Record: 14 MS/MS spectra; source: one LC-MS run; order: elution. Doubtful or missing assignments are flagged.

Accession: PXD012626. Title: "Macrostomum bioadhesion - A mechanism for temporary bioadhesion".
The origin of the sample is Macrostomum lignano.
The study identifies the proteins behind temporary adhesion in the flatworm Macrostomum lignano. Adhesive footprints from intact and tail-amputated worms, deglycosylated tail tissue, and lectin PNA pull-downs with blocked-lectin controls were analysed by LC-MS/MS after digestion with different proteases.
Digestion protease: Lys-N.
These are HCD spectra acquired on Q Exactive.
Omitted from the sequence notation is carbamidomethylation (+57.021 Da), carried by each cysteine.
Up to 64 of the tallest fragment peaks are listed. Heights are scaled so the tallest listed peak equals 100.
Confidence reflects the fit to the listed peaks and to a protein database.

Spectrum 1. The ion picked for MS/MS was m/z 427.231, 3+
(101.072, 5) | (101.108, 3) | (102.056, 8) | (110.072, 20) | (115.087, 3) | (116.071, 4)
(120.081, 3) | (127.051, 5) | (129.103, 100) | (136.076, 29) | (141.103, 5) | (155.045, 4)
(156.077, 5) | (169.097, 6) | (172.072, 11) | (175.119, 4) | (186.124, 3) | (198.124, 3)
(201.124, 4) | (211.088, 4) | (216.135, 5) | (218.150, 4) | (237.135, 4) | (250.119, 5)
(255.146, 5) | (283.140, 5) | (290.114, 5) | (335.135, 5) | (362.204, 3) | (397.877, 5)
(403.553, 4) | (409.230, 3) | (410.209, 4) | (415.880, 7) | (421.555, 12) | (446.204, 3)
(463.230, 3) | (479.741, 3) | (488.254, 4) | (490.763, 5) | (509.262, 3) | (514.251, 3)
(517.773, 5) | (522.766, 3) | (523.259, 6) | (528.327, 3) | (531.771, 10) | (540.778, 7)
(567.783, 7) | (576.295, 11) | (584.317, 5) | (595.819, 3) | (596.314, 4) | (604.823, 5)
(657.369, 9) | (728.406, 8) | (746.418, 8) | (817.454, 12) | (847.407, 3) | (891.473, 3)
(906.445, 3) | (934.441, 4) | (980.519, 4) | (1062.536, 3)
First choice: unidentified

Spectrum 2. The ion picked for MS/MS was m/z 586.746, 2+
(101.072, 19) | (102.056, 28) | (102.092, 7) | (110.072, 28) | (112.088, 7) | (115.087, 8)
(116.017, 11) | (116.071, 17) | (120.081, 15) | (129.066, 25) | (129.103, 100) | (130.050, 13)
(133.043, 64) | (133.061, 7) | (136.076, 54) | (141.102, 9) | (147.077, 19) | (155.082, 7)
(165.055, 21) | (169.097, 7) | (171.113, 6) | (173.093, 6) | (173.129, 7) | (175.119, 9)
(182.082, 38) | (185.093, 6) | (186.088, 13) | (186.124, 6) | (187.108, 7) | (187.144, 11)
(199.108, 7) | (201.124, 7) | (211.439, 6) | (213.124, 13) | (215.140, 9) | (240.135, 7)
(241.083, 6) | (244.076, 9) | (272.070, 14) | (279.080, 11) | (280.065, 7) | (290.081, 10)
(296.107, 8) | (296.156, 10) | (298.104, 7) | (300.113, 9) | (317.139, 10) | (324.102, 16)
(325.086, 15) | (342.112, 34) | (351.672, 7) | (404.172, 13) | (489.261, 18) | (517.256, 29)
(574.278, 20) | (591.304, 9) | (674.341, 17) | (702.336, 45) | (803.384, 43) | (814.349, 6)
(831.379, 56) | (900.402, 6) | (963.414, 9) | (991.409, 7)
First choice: CRSIGQECY
How sure: confident
Intensity explained: 51% | Organism: Macrostomum lignano
Marked peaks: 182.082 is y1; 342.112 is y2; 317.139 is b2; 404.172 is b3; 517.256 is b4; 574.278 is b5; 702.336 is b6; 351.672 is b6^2; 831.379 is b7; 991.409 is b8; 324.102 is y2-H2O; 300.113 is b2-NH3; 814.349 is b7-NH3; 133.043 is a1; 489.261 is a4; 674.341 is a6; 803.384 is a7; 963.414 is a8; 101.072 is immonium Q; 102.056 is immonium E; 112.088 is immonium R-NH3; 136.076 is immonium Y

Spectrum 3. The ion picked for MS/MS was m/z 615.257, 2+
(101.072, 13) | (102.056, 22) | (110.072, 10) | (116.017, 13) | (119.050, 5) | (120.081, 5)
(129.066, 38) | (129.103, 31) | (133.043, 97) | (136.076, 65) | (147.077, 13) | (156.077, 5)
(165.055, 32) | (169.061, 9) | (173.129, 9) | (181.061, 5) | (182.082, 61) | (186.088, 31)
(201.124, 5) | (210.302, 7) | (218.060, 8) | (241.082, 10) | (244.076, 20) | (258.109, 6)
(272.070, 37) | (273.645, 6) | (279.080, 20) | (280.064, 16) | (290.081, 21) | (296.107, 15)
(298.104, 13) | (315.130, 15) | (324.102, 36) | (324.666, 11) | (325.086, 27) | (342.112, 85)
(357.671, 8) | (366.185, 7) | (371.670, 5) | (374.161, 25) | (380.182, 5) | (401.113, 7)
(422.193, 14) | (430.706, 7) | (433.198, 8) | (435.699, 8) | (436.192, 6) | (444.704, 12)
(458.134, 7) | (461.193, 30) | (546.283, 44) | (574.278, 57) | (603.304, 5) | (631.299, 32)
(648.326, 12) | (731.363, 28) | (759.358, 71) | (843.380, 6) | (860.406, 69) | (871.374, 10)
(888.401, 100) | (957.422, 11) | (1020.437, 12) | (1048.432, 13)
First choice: GCRSIGQECY
How sure: confident
Intensity explained: 73% | Organism: Macrostomum lignano
Marked peaks: 182.082 is y1; 342.112 is y2; 218.060 is b2; 374.161 is b3; 461.193 is b4; 574.278 is b5; 631.299 is b6; 759.358 is b7; 380.182 is b7^2; 888.401 is b8; 444.704 is b8^2; 1048.432 is b9; 324.102 is y2-H2O; 371.670 is b7-NH3^2; 871.374 is b8-NH3; 435.699 is b8-H2O^2; 436.192 is b8-NH3^2; 433.198 is a4; 546.283 is a5; 603.304 is a6; 731.363 is a7; 860.406 is a8; 1020.437 is a9; 173.129 is int SI-CO; 186.088 is int GQ; 201.124 is int SI; 258.109 is int QE; 272.070 is int EC-H2O; 290.081 is int EC; 315.130 is int GQE; 101.072 is immonium Q; 102.056 is immonium E; 133.043 is immonium C(cam); 136.076 is immonium Y

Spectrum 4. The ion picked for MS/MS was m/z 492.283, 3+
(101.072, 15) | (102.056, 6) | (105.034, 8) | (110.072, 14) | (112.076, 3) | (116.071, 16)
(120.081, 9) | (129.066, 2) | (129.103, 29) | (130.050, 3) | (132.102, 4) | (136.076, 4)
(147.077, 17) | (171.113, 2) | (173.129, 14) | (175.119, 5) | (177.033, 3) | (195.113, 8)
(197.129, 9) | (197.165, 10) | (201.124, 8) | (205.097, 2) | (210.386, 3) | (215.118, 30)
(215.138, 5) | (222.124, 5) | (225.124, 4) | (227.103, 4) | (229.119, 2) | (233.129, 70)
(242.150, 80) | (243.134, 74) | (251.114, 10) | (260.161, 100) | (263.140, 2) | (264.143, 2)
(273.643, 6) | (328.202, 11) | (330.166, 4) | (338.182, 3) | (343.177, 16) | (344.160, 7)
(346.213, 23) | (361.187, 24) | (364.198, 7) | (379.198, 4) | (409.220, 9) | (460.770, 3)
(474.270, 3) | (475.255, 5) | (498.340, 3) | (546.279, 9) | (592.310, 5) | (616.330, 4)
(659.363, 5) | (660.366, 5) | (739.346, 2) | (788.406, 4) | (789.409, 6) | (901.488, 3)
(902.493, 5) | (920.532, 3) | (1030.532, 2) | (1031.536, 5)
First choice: KLSLELEIHAYR picked at isotope +3
How sure: probable
Intensity explained: 12%
Marked peaks: 175.119 is y1; 338.182 is y2; 409.220 is y3; 546.279 is y4; 273.643 is y4^2; 659.363 is y5; 788.406 is y6; 901.488 is y7; 1030.532 is y8; 102.056 is immonium E; 110.072 is immonium H; 136.076 is immonium Y; 660.366 is y5 iso1; 789.409 is y6 iso1; 902.493 is y7 iso1; 1031.536 is y8 iso1

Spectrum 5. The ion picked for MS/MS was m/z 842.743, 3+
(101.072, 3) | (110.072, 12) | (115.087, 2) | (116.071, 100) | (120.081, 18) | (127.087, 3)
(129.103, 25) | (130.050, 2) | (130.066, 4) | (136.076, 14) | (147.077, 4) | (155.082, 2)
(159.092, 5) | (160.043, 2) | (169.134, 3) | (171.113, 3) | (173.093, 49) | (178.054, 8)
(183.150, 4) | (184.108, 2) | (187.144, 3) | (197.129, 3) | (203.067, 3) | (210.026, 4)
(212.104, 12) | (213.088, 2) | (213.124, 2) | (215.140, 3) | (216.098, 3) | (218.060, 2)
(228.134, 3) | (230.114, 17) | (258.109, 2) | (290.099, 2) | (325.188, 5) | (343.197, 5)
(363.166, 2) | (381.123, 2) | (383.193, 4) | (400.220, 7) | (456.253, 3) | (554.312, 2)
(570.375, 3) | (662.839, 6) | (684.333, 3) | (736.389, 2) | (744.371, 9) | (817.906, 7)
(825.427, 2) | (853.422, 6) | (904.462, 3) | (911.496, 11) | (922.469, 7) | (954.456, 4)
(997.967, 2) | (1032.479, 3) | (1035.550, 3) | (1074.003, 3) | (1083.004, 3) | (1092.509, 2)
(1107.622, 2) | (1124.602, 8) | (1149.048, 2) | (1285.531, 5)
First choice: KVVSRPEDPVGCYFASDSSTLGGP picked at isotope +1
How sure: confident
Intensity explained: 69%
Marked peaks: 116.071 is y1; 173.093 is y2; 230.114 is y3; 343.197 is y4; 570.375 is b5; 911.496 is b8; 456.253 is b8^2; 1107.622 is b10; 554.312 is b10^2; 662.839 is b12^2; 744.371 is b13^2; 817.906 is b14^2; 853.422 is b15^2; 954.456 is b17^2; 997.967 is b18^2; 155.082 is y2-H2O; 212.104 is y3-H2O; 325.188 is y4-H2O; 1032.479 is b19-H2O^2; 1083.004 is b20-H2O^2; 169.134 is int PV-CO; 171.113 is int LG; 187.144 is int TL-CO; 197.129 is int PV; 203.067 is int SD; 213.088 is int DP; 215.140 is int TL; 218.060 is int GC; 228.134 is int LGG; 290.099 is int SDS; 381.123 is int GCY; 120.081 is immonium F; 136.076 is immonium Y

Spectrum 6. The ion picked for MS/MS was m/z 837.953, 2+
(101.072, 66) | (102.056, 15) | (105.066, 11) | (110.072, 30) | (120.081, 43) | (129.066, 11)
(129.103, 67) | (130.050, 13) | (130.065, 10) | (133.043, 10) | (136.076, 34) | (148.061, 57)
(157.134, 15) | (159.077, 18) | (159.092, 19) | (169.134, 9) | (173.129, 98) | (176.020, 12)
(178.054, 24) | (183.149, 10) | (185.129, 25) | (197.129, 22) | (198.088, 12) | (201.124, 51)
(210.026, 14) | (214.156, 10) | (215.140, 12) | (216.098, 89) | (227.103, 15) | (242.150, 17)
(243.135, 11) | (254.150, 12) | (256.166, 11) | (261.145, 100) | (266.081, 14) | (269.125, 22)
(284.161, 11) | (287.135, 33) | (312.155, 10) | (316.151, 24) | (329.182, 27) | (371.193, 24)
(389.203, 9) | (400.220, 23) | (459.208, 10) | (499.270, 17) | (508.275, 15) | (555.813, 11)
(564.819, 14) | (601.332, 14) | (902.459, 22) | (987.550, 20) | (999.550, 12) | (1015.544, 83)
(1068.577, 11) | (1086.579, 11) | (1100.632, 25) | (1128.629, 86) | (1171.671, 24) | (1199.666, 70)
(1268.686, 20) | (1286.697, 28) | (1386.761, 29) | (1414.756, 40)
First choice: TVDLERSTLLASQLE
How sure: confident
Intensity explained: 75%
Marked peaks: 148.061 is y1; 261.145 is y2; 389.203 is y3; 201.124 is b2; 316.151 is b3; 902.459 is b8; 1015.544 is b9; 508.275 is b9^2; 1128.629 is b10; 564.819 is b10^2; 1199.666 is b11; 1286.697 is b12; 1414.756 is b13; 130.050 is y1-H2O; 243.135 is y2-H2O; 371.193 is y3-H2O; 459.208 is y4-NH3; 499.270 is b9-H2O^2; 555.813 is b10-H2O^2; 1268.686 is b12-H2O; 173.129 is a2; 987.550 is a9; 1100.632 is a10; 1171.671 is a11; 1386.761 is a13; 157.134 is int LA-CO; 159.077 is int AS; 185.129 is int LA; 197.129 is int TL-H2O; 198.088 is int SQ-H2O; 214.156 is int QL-CO; 215.140 is int TL; 216.098 is int SQ; 242.150 is int QL; 269.125 is int ASQ-H2O; 287.135 is int ASQ; 329.182 is int SQL; 400.220 is int LASQ; 101.072 is immonium Q; 102.056 is immonium E

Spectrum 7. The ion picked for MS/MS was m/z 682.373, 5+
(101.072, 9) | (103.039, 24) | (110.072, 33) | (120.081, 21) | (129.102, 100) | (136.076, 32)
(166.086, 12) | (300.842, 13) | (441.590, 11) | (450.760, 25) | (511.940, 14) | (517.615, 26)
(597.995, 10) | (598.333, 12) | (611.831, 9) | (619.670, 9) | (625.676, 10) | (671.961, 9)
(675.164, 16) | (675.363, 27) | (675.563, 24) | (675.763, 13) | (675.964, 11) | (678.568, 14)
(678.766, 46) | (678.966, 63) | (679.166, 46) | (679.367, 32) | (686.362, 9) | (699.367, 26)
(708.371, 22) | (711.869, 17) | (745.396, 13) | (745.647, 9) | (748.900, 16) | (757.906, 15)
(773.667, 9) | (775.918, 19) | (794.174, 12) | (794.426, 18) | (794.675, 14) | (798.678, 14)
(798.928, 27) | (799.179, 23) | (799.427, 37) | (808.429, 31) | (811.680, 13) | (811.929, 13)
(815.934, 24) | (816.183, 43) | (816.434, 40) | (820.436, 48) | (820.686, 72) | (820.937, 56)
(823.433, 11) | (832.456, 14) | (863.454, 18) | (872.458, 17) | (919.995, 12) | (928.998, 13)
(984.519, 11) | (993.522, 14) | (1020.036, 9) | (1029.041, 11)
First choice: KSTILERLGNTHAELQTVASELDRARREAAA picked at isotope +1
How sure: probable
Intensity explained: 44%
Marked peaks: 450.760 is y8^2; 300.842 is y8^3; 708.371 is y13^2; 757.906 is y14^2; 808.429 is y15^2; 872.458 is y16^2; 928.998 is y17^2; 619.670 is y17^3; 993.522 is y18^2; 1029.041 is y19^2; 686.362 is y19^3; 775.918 is b14^2; 517.615 is b14^3; 832.456 is b15^2; 597.995 is b16^3; 699.367 is y13-H2O^2; 748.900 is y14-H2O^2; 799.427 is y15-H2O^2; 863.454 is y16-H2O^2; 919.995 is y17-H2O^2; 984.519 is y18-H2O^2; 1020.036 is y19-H2O^2; 678.568 is parent-H2O^5; 678.766 is parent-NH3^5; 101.072 is immonium Q; 110.072 is immonium H; 598.333 is b16^3 iso1; 678.966 is parent-NH3^5 iso1; 679.166 is parent-NH3^5 iso2; 679.367 is parent-NH3^5 iso3

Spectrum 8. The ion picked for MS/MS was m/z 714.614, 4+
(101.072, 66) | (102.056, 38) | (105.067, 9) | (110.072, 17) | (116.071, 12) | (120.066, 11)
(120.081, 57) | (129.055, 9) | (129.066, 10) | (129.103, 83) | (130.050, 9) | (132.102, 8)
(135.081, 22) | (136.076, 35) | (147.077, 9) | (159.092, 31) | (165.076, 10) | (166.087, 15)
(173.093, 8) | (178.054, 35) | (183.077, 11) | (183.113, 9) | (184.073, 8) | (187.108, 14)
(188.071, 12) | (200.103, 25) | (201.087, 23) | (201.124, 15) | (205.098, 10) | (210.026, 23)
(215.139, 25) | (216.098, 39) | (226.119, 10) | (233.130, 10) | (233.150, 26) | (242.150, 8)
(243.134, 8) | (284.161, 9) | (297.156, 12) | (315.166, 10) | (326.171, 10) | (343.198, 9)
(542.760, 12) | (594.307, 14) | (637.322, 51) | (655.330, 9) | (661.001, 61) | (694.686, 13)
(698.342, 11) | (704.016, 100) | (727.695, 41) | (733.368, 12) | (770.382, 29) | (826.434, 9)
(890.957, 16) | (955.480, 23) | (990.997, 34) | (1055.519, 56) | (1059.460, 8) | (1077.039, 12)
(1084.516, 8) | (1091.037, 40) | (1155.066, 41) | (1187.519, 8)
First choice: KNRAQQEGGDLGRQLEEAEAQVSQLT
How sure: probable
Intensity explained: 62%
Marked peaks: 120.066 is y1; 233.150 is y2; 1084.516 is b10; 542.760 is b10^2; 826.434 is b15^2; 890.957 is b16^2; 594.307 is b16^3; 955.480 is b17^2; 637.322 is b17^3; 990.997 is b18^2; 661.001 is b18^3; 1055.519 is b19^2; 704.016 is b19^3; 1091.037 is b20^2; 727.695 is b20^3; 1155.066 is b21^2; 770.382 is b21^3; 102.056 is y1-H2O; 215.139 is y2-H2O; 343.198 is y3-H2O; 226.119 is b2-NH3; 173.093 is int EA-CO; 183.077 is int EA-H2O; 187.108 is int VS; 200.103 is int AQ; 201.087 is int EA; 216.098 is int SQ; 242.150 is int QL; 243.134 is int LE; 297.156 is int QVS-H2O; 315.166 is int QVS; 101.072 is immonium Q

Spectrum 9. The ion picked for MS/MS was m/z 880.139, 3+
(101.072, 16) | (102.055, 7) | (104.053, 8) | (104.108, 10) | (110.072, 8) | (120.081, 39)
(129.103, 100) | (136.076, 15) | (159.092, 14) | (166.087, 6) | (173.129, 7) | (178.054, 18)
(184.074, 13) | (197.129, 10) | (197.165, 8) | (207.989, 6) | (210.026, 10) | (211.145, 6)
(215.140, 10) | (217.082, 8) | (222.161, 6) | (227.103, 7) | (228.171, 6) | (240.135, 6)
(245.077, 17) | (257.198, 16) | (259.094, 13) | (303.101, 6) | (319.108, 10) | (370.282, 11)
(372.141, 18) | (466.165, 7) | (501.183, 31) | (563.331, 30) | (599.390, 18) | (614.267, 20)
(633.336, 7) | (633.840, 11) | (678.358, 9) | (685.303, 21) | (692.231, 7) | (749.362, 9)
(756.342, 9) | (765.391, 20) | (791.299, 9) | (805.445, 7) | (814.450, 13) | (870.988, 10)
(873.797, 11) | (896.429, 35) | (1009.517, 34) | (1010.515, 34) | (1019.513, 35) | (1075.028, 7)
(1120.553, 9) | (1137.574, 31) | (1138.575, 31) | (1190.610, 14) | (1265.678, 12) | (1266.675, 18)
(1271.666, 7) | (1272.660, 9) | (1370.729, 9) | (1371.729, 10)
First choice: KKLTQPMSLDEVKQ(deam)LMSDFVARA picked at isotope +2
How sure: likely
Alternatives: KKLTQPMSLDEVKQLMSDFVARA picked at isotope +3 (unlikely)
Marked peaks, taking the likeliest candidate: 563.331 is y5; 678.358 is y6; 765.391 is y7; 896.429 is y8; 1009.517 is y9; 1138.575 is y10; 1266.675 is y11; 633.840 is y11^2; 1019.513 is y18^2; 1190.610 is y21^2; 257.198 is b2; 129.103 is b2^2; 370.282 is b3; 599.390 is b5; 1271.666 is b11; 1370.729 is b12; 814.450 is b14^2; 870.988 is b15^2; 1120.553 is y10-H2O; 1010.515 is y18-H2O^2; 1075.028 is y19-NH3^2; 805.445 is b14-H2O^2; 1265.678 is b22-NH3^2; 873.797 is parent-NH3^3; 197.129 is int LT-H2O; 215.140 is int LT; 217.082 is int DE-CO; 228.171 is int VK; 245.077 is int DE; 101.072 is immonium Q; 102.055 is immonium E; 104.053 is immonium M; 120.081 is immonium F; 1272.660 is b11 iso1; 1371.729 is b12 iso1

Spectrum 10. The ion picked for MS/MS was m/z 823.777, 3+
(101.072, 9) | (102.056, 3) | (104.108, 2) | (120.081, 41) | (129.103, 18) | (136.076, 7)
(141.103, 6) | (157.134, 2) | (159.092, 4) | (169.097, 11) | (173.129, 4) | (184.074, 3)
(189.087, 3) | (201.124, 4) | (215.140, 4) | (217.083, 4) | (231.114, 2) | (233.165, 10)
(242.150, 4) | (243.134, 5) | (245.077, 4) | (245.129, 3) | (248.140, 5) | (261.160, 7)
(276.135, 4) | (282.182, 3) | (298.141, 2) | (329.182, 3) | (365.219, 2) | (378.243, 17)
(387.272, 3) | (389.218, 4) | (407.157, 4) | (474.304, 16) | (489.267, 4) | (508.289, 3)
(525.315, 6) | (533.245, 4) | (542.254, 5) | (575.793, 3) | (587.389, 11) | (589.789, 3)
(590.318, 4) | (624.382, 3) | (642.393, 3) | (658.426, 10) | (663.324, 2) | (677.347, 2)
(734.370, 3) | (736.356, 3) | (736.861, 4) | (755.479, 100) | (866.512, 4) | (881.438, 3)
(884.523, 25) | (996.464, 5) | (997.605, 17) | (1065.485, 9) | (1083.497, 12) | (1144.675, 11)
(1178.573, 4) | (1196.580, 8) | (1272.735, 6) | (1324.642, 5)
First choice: KTSTATSGFDSIQFLEPAISRVL picked at isotope +1
How sure: confident
Intensity explained: 88%
Marked peaks: 387.272 is y3; 474.304 is y4; 587.389 is y5; 658.426 is y6; 755.479 is y7; 378.243 is y7^2; 884.523 is y8; 997.605 is y9; 1144.675 is y10; 1272.735 is y11; 489.267 is b5; 590.318 is b6; 677.347 is b7; 734.370 is b8; 881.438 is b9; 996.464 is b10; 1083.497 is b11; 542.254 is b11^2; 1196.580 is b12; 1324.642 is b13; 736.356 is b14^2; 866.512 is y8-H2O; 1065.485 is b11-H2O; 533.245 is b11-H2O^2; 1178.573 is b12-H2O; 589.789 is b12-H2O^2; 141.103 is int PA-CO; 169.097 is int PA; 173.129 is int SI-CO; 189.087 is int TS; 201.124 is int SI; 215.140 is int LE-CO; 233.165 is int FL-CO; 242.150 is int IQ; 243.134 is int LE; 248.140 is int QF-CO; 261.160 is int FL; 276.135 is int QF; 282.182 is int PAI; 298.141 is int EPA; 329.182 is int SIQ; 389.218 is int IQF; 407.157 is int SGFD; 525.315 is int PAISR; 624.382 is int PAISRV; 101.072 is immonium Q; 102.056 is immonium E; 120.081 is immonium F; 736.861 is b14^2 iso1

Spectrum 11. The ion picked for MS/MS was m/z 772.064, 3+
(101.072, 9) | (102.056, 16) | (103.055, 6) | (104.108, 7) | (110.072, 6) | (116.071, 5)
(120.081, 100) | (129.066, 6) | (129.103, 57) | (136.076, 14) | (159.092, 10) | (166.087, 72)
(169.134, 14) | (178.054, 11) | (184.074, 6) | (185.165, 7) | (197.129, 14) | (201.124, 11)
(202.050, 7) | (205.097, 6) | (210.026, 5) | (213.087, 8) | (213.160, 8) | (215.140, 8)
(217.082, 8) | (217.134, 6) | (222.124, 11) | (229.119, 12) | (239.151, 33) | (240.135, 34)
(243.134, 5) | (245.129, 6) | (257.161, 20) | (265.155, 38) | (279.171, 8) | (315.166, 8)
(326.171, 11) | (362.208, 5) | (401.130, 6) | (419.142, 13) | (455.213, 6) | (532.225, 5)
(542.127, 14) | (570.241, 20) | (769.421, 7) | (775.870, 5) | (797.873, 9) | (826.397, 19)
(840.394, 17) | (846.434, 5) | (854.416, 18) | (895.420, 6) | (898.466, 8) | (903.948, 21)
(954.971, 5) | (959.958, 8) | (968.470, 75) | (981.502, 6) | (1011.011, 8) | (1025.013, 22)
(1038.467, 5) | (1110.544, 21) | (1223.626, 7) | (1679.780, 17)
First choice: KQPVEEDPDEGVRDLVEIVF picked at isotope +1
How sure: probable
Intensity explained: 64%
Marked peaks: 166.087 is y1; 265.155 is y2; 257.161 is b2; 826.397 is b7; 1038.467 is b9; 797.873 is b14^2; 854.416 is b15^2; 903.948 is b16^2; 968.470 is b17^2; 1025.013 is b18^2; 239.151 is b2-H2O; 240.135 is b2-NH3; 959.958 is b17-NH3^2; 169.134 is int PV-CO; 185.165 is int LV-CO; 197.129 is int PV; 201.124 is int VE-CO; 213.087 is int DP; 213.160 is int LV; 215.140 is int EI-CO; 229.119 is int VE; 243.134 is int EI; 326.171 is int PVE; 455.213 is int PVEE; 570.241 is int PVEED; 101.072 is immonium Q; 102.056 is immonium E; 120.081 is immonium F

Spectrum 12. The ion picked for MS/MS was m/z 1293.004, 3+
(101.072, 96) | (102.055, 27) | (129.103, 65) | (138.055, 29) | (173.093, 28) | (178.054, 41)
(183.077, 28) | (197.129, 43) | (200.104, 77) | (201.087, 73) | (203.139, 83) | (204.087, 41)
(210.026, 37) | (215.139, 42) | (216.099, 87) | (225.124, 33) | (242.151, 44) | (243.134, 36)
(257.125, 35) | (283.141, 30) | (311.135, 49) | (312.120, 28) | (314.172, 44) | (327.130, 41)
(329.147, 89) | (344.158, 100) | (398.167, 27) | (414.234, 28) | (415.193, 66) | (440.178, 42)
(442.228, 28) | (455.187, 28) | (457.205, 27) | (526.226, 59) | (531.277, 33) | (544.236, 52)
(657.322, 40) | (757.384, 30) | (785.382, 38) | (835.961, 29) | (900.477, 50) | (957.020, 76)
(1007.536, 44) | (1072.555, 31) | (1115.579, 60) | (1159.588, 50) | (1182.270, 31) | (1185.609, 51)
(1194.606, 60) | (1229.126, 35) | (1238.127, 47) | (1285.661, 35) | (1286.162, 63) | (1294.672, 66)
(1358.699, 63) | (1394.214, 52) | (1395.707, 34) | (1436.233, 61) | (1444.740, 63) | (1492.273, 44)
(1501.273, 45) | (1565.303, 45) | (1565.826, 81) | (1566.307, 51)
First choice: KQSEATVSQLTVRIEELTSESASLQATLQSQQAELA picked at isotope +2
How sure: probable
Intensity explained: 75%
Marked peaks: 203.139 is y2; 531.277 is y5; 1159.588 is y11; 1566.307 is y29^2; 1072.555 is b10; 835.961 is b15^2; 900.477 is b16^2; 957.020 is b17^2; 1007.536 is b18^2; 1115.579 is b20^2; 1194.606 is b22^2; 1238.127 is b23^2; 1294.672 is b24^2; 1358.699 is b25^2; 1394.214 is b26^2; 1444.740 is b27^2; 1501.273 is b28^2; 1565.303 is b29^2; 314.172 is y3-H2O; 1185.609 is b22-H2O^2; 1229.126 is b23-H2O^2; 1285.661 is b24-H2O^2; 1286.162 is b24-NH3^2; 1436.233 is b27-NH3^2; 1492.273 is b28-H2O^2; 173.093 is int AT; 183.077 is int EA-H2O; 197.129 is int LT-H2O; 200.104 is int QA; 201.087 is int EA; 215.139 is int LT; 216.099 is int QS; 225.124 is int IE-H2O; 242.151 is int QL; 243.134 is int IE; 257.125 is int QQ; 311.135 is int QAE-H2O; 329.147 is int QAE; 344.158 is int QSQ; 414.234 is int LQAT; 415.193 is int SQQA; 442.228 is int QAEL; 457.205 is int QQAE; 101.072 is immonium Q; 102.055 is immonium E

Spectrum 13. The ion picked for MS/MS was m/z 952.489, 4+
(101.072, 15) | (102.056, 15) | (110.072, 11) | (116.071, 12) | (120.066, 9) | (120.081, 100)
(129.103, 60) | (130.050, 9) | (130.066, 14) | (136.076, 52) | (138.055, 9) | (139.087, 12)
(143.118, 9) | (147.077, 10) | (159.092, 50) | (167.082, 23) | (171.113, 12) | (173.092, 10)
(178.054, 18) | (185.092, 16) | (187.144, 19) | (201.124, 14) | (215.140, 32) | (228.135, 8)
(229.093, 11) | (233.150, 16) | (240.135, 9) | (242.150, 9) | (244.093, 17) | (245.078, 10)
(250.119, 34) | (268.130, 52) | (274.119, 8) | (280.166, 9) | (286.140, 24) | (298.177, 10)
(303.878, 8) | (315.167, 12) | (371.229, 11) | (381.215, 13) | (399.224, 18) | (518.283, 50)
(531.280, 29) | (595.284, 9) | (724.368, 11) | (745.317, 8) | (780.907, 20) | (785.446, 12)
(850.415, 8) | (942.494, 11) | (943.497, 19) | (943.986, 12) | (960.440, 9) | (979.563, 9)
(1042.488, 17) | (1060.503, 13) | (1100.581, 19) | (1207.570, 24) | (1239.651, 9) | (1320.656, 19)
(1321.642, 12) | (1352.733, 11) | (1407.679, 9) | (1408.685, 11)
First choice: KDAPMSDLTTFISWNNNPSLIDCRNLLGLPSTIT picked at isotope +2
How sure: likely
Marked peaks: 120.066 is y1; 233.150 is y2; 518.283 is y5; 315.167 is b3; 745.317 is b7; 1060.503 is b10; 1207.570 is b11; 1320.656 is b12; 1407.679 is b13; 102.056 is y1-H2O; 215.140 is y2-H2O; 1042.488 is b10-H2O; 595.284 is b11-H2O^2; 268.130 is int PST-H2O; 280.166 is int PSL-H2O; 286.140 is int PST; 298.177 is int PSL; 399.224 is int LPST; 120.081 is immonium F; 159.092 is immonium W; 1408.685 is b13 iso1

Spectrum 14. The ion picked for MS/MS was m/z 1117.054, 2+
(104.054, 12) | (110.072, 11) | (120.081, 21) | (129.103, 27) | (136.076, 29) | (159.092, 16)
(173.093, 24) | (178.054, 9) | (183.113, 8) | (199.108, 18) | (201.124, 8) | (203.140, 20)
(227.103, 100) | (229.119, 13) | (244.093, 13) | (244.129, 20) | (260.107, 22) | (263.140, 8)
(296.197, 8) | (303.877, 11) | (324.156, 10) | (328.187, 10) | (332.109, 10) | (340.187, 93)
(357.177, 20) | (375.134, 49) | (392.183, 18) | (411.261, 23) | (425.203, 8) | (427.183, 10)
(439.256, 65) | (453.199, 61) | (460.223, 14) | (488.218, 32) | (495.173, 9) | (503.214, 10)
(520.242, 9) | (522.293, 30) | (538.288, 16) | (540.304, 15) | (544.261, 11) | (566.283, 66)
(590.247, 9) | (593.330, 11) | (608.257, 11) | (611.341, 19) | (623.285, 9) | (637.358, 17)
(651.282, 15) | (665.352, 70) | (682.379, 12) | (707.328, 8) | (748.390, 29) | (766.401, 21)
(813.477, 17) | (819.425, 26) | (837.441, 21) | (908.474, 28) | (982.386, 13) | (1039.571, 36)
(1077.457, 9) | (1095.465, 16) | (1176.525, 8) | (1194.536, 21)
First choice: MQDLYSEDLVPEPELVTAAL
How sure: probable
Intensity explained: 58%
Marked peaks: 203.140 is y2; 813.477 is y8; 1039.571 is y10; 260.107 is b2; 375.134 is b3; 488.218 is b4; 651.282 is b5; 982.386 is b8; 1095.465 is b9; 1194.536 is b10; 1077.457 is b9-H2O; 1176.525 is b10-H2O; 460.223 is a4; 623.285 is a5; 244.129 is int TAA; 324.156 is int PEP; 328.187 is int DLV; 332.109 is int SED; 340.187 is int PEL; 357.177 is int QDL; 392.183 is int DLY; 439.256 is int LVPE; 453.199 is int PEPE; 495.173 is int YSED; 520.242 is int QDLY; 540.304 is int PELVT; 566.283 is int PEPEL; 611.341 is int PELVTA; 665.352 is int PEPELV; 104.054 is immonium M; 136.076 is immonium Y